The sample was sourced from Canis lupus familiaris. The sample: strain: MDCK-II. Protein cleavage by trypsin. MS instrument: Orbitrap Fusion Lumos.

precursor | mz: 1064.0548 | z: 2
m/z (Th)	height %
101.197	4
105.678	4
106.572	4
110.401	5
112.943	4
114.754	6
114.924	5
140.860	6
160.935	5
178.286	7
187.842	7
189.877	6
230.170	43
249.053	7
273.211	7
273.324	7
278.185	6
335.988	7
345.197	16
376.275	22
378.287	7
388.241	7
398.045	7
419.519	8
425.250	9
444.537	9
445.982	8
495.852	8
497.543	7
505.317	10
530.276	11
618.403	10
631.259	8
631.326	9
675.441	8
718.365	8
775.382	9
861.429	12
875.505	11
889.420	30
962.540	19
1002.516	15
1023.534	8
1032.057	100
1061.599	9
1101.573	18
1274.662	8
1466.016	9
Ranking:
1) [TMT6plex]-DANTSGNLVSSSM[Oxidation]LEK[TMT6plex] (confidence 99%)
Modifications: a TMT 6/10/11-plex tag on the N-terminus, oxidation on M13 and a TMT 6/10/11-plex tag on K16; Theoretical neutral mass: 2126.0931 Da; Intensity explained: 60%; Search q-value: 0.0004; Neutral mass: 2126.095 Da
Assignments: y1 (376.275); y2 (505.317); y3 (618.403); b1 (345.197); b3 (530.276); b4 (631.326); b6 (775.382); b7 (889.420); b9 (1101.573); y6-CH4SO (875.505); y7-CH4SO (962.540); y8-CH4SO (1061.599); a2 (388.241); a7 (861.429); precursor-CH4SO²⁺ (1032.057); intact tag (230.170)